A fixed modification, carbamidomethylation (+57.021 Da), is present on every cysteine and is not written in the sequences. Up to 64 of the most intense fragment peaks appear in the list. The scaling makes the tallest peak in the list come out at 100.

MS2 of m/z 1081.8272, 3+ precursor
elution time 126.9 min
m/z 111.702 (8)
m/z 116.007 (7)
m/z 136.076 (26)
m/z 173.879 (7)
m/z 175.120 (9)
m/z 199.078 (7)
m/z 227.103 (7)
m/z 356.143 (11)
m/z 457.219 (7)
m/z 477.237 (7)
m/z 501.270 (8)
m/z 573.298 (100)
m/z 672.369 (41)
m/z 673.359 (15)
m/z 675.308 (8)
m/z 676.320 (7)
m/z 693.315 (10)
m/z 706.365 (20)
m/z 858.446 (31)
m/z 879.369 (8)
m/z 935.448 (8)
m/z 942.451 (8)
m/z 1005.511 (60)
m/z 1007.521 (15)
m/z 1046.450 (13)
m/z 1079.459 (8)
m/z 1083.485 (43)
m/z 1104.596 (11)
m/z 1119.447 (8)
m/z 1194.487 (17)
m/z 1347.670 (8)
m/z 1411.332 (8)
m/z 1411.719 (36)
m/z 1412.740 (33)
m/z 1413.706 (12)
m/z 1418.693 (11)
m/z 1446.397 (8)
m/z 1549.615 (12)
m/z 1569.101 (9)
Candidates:
1. LTADEYADAEDPEEYLAENVFWVPTEAR - 90%
PTMs: none | Elemental formula: C145H207N33O52 | Calculated mass: 3242.4568 Da | Mass error: +0.9 ppm | Share of listed intensity explained: 57% | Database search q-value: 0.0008 | Organism: Rhizobium johnstonii | Observed mass: 3242.460 Da
Peak labels: 136.076 [imm(Y)]; 175.120 [y1]; 227.103 [PE internal]; 356.143 [PEE internal]; 477.237 [EYLA internal]; 573.298 [y5]; 672.369 [y6]; 675.308 [b6-H2O]; 693.315 [b6]; 858.446 [y7]; 879.369 [b8]; 1005.511 [y8]; 1079.459 [b10]; 1104.596 [y9]; 1194.487 [b11]; 1347.670 [y11]; 1418.693 [y12]; 1549.615 [b14]

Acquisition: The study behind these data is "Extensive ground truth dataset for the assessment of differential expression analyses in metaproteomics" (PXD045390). Proteolysis was carried out with trypsin. Fragment spectra were generated by HCD and measured on Orbitrap Exploris 480.